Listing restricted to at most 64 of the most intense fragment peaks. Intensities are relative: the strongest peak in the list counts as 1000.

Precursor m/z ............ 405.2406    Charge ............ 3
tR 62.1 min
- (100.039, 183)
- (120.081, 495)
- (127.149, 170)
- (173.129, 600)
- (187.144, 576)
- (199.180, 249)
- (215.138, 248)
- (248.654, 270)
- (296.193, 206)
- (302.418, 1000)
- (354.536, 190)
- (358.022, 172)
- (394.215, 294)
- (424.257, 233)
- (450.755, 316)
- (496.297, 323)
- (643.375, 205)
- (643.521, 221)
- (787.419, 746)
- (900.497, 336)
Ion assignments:
| m/z | ion |
|---|---|
| 787.419 | y7+ |
| 173.129 | a2+ |
| 187.144 | internal TL-CO |
| 120.081 | imm F |
| 900.497 | y8+ |
| 496.297 | y4+ |
| 450.755 | y8++ |
| 394.215 | y7++ |
| 248.654 | y4++ |
| 215.138 | internal TL |
| 296.193 | b3-H2O+ |
| 643.375 | y5+ |
What it could be:
#1 VTLLSGFHALR, probability 0.80

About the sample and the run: The sample analysed here came from Homo sapiens. Conditions of this sample: material: synovial fluid; clinical group: knee osteoarthritis. Protease used: trypsin. Setup: Q Exactive HF-X, HCD.